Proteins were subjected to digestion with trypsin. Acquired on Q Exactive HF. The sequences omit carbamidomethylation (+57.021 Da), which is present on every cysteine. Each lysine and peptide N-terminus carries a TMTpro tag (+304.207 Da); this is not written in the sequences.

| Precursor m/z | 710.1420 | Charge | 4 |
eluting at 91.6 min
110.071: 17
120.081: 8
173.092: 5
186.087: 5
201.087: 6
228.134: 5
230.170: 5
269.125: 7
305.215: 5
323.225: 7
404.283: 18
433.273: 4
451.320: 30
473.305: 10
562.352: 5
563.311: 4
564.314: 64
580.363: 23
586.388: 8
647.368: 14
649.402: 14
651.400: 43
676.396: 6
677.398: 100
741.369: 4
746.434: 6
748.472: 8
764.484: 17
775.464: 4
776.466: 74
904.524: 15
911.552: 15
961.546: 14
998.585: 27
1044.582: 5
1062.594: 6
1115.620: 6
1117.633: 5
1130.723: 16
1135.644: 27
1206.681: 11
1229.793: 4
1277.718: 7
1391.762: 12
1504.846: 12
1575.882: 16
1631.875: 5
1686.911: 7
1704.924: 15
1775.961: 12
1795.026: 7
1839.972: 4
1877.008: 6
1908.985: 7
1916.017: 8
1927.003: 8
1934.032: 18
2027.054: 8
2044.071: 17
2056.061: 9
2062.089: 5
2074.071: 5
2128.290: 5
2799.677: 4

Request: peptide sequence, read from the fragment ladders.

The neutral mass of the precursor (m/z 710.1420, 4+) is 2836.539 Da.

Series: y; read from: C-terminus; start: water plus a proton (19.018):
y1 451.320: +432.302 = K(+304.21)
y2 580.363: +129.043 = E
y3 651.400: +71.037 = A
y4 764.484: +113.084 = L/I
y5 911.552: +147.068 = F
y6 998.585: +87.033 = S
y7 1135.644: +137.059 = H
y8 1206.681: +71.037 = A
y9 1277.718: +71.037 = A
y10 1391.762: +114.044 = N
y11 1504.846: +113.084 = L/I
y12 1575.882: +71.036 = A
y13 1704.924: +129.042 = E
y14 1775.961: +71.037 = A
y15 1877.008: +101.047 = T
y16 1934.032: +57.024 = G
y17 2062.089: +128.057 = Q
Step from the last y ion to MH+: 775.46 = an unresolved gap

b-ion series, N-terminus onward, starting at 1.007 (a proton):
b1 404.283: +403.276 = V with the terminal +304.21
b2 564.314: +160.031 = C(+57.02)
b3 677.398: +113.084 = L/I
b4 776.466: +99.068 = V
b5 904.524: +128.058 = Q
b6 961.546: +57.022 = G
b7 1062.594: +101.048 = T
b? 1631.875: +569.281 = an unresolved gap
b? 1839.972: +208.097 = a gap consistent with A + H
b? 1927.003: +87.031 = S
b? 2074.071: +147.068 = F

Match = VCLVQGTAEALNAAHSFIAEK, mass (calc.) = 2836.540 Da. The masses do not tell L from I, so that choice is not read from the ladders.

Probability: 0.99
Fragment matches: 110.071: imm. H, 120.081: imm. F, 173.092: int TA, 186.087: int QG, 201.087: int AE, 228.134: int VQ, 305.215: cleaved tag, 404.283: b1, 451.320: y1, 562.352: y2-18, 564.314: b2, 580.363: y2, 649.402: a3, 651.400: y3, 677.398: b3, 748.472: a4, 764.484: y4, 776.466: b4, 904.524: b5, 911.552: y5, 961.546: b6, 998.585: y6, 1044.582: b7-18, 1062.594: b7, 1115.620: b8-18, 1117.633: y7-18, 1135.644: y7, 1206.681: y8, 1277.718: y9, 1391.762: y10, 1504.846: y11, 1575.882: y12, 1631.875: b13, 1686.911: y13-18, 1704.924: y13, 1775.961: y14, 1839.972: b15, 1877.008: y15, 1908.985: b16-18, 1916.017: y16-18, 1927.003: b16, 1934.032: y16, 2044.071: y17-18, 2056.061: b17-18, 2062.089: y17, 2074.071: b17